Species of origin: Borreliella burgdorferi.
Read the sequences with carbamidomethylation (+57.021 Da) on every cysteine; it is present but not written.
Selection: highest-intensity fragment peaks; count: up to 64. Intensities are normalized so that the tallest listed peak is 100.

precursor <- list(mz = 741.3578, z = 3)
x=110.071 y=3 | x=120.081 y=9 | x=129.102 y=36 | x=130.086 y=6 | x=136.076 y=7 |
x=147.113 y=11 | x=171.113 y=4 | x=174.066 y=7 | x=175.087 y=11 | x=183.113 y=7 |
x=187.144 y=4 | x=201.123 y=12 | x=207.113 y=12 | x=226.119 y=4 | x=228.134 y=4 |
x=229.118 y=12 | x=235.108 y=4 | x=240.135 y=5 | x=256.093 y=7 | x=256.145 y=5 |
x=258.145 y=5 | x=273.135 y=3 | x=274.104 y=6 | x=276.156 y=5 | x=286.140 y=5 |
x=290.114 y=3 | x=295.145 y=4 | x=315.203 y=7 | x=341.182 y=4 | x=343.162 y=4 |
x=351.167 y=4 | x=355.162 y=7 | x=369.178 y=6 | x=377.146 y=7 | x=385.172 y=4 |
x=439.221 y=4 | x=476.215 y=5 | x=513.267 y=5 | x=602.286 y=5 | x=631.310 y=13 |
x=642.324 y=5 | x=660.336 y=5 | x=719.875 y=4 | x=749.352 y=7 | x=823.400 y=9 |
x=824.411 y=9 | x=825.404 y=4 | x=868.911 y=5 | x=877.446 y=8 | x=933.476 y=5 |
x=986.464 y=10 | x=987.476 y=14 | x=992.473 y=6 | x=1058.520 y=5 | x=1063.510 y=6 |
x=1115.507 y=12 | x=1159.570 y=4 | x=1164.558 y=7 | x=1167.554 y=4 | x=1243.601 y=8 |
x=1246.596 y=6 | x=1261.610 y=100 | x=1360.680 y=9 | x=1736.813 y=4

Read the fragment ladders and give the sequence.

Precursor (3+) at m/z 741.3578: neutral mass 2221.052 Da.

y series, C-terminal end first, starting from the mass of water plus a proton (19.018):
y1 147.113: +128.095 = K
y2 276.156: +129.043 = E
y3 439.221: +163.065 = Y
y4 602.286: +163.065 = Y
y5 749.352: +147.066 = F
y6 877.446: +128.094 = K
y7 992.473: +115.027 = D
y8 1063.510: +71.037 = A
y9 1164.558: +101.048 = T
y10 1261.610: +97.052 = P
y11 1360.680: +99.070 = V
y? 1736.813: +376.133 = residues left unassigned
End of the y ladder to MH+: 485.25 = residues left unassigned

b series read N-terminus first; origin at a proton (1.007):
b2 229.118: +228.111 = a gap consistent with D + L/I, or E + V, or M + P
b3 286.140: +57.022 = G
b? 1058.520: +772.380 = residues left unassigned
b? 1159.570: +101.050 = T

Joining the ladders at b 286.140 and y 1736.813: 200.11 = a gap consistent with L/I + S, or T + V

What the steps support is [228.111]G[200.11][376.133]VPTADKFYYEK; they leave the rest open.

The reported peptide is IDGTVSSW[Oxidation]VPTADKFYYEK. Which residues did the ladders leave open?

228.111 Da is ID, whose residues add up to 228.111.
200.11 Da is TV, whose residues add up to 200.116.
376.133 Da is SSW[Oxidation], whose residues add up to 376.138.
The peptide's calculated mass is 2221.058 Da.

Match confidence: 0.99
Fragment annotation:
- y1, 147.113
- y2, 276.156
- y3, 439.221
- y4, 602.286
- y5, 749.352
- y6, 877.446
- y7, 992.473
- y8, 1063.510
- y9, 1164.558
- y10, 1261.610
- y10^2, 631.310
- y11, 1360.680
- y13^2, 825.404
- y14, 1736.813
- y14^2, 868.911
- b2, 229.118
- b3, 286.140
- b10, 1058.520
- b11, 1159.570
- y1-18, 129.102
- y1-17, 130.086
- y10-18, 1243.601
- b4-18, 369.178
- a2, 201.123
- a3, 258.145
- internal DGT-18, 256.093
- internal DGT, 274.104
- internal SW[Oxidation], 290.114
- internal SSW[Oxidation], 377.146
- internal PTAD, 385.172
- internal VSSW[Oxidation], 476.215
- internal PTADK, 513.267
- internal PTADKF, 660.336
- imm(F), 120.081
- imm(Y), 136.076